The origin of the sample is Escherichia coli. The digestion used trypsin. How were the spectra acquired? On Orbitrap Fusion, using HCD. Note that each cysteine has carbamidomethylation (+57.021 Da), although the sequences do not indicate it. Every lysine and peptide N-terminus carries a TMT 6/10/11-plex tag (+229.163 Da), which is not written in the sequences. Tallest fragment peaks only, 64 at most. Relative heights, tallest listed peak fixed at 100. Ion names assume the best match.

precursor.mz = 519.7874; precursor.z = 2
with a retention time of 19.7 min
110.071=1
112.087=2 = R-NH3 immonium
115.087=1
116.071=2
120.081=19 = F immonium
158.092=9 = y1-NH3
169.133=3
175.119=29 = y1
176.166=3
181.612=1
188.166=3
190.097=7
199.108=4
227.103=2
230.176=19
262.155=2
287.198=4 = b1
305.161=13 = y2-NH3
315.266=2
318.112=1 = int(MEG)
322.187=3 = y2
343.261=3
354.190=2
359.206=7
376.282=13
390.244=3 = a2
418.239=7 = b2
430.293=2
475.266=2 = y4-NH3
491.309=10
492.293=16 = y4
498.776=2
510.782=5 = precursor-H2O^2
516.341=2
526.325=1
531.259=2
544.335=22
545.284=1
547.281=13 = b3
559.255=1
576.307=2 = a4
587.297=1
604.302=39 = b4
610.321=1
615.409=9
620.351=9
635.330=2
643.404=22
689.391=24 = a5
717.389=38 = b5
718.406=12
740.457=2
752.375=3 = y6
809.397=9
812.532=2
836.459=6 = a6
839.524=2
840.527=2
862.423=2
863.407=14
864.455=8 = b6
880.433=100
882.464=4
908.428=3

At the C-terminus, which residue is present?
Residue: arginine (R).

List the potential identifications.
GMEGLFR [98%]

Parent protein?
Pyruvate dehydrogenase E1 component (aceE, P0AFG9), residues 528 to 534.

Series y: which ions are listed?
y1, y2, y4 and y6.

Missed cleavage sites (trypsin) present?
The peptide contains none.

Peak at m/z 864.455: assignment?
Ion b6 is the peak at m/z 864.455: the first 6 residues (GMEGLF), charge 1+.